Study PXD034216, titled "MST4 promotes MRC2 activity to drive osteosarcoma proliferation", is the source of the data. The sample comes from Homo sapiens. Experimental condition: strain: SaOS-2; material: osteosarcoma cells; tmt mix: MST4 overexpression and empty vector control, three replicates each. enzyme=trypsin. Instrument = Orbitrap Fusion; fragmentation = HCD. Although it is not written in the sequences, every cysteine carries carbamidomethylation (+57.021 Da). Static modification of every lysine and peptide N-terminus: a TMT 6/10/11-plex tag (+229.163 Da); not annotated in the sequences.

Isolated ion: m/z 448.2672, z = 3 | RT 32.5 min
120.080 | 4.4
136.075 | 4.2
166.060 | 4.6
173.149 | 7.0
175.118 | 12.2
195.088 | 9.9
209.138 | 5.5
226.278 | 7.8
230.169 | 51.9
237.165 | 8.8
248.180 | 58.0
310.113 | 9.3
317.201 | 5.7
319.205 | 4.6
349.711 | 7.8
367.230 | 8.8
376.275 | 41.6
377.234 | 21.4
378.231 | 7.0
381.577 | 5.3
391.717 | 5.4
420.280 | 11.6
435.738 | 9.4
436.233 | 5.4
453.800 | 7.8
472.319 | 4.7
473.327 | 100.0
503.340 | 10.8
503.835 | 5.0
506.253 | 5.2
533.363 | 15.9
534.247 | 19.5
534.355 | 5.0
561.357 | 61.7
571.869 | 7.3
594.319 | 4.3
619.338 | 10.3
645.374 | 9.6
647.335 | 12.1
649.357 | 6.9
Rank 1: FAIHGDPK
Estimated probability: 98%
Calculated monoisotopic mass: 1341.7811 Da | Intensity explained: 61% | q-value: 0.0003 | Protein: Tubulin polymerization-promoting protein family member 3 (TPPP3, Q9BW30) | Protein positions: 17-24 | Protein's organism: Homo sapiens | Observed mass: 1341.780 Da | Order taken from the database: A2-I3, G5-D6
Annotated peaks: 120.08 = F immonium, 195.09 = int. HG, 230.17 = tag ion, 237.17 = y2^2, 310.11 = int. HGD, 349.71 = b4^2, 376.28 = y1, 377.23 = b1, 391.72 = y5^2, 420.28 = a2, 435.74 = b6^2, 473.33 = y2, 533.36 = a3, 561.36 = b3, 645.37 = y4